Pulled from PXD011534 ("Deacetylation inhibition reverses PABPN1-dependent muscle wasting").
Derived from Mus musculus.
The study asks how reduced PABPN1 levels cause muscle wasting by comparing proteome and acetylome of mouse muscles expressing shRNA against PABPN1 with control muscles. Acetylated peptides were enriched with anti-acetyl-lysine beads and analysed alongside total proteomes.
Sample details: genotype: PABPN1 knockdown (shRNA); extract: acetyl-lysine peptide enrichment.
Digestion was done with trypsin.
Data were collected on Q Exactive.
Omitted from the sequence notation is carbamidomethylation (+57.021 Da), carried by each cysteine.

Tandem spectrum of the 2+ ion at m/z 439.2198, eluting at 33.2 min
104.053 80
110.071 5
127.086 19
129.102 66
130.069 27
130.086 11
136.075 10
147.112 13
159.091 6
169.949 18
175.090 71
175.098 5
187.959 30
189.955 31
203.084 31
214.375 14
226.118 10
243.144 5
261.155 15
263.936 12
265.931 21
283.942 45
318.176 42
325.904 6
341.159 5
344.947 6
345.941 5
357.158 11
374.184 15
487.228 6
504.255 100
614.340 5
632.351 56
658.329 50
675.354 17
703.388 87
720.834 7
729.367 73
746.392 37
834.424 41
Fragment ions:
- 147.112: y1 +K
- 261.155: y2 +N
- 318.176: y3 +G
- 504.255: y4 +W
- 675.354: y5 +K[Carbamyl]
- 746.392: y6 +A
- 203.084: b2 +MA
- 374.184: b3 +K[Carbamyl]
- 129.102: y1-H2O
- 130.086: y1-NH3
- 243.144: y2-H2O
- 487.228: y4-NH3
- 658.329: y5-NH3
- 729.367: y6-NH3
- 357.158: b3-NH3
- 175.090: a2
- 104.053: immonium M
- 159.091: immonium W
Best hit: MAK[Carbamyl]WGNK - strong
Formula: C38H60N12O10S | Precursor error: -2.9 ppm | Bond coverage: 6 of 6 | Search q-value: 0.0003 | Source protein: Glutathione S-transferase Mu 5 (Gstm5, P48774) | Protein's organism: Mus musculus | Observed mass: 876.425 Da | Order taken from the database: none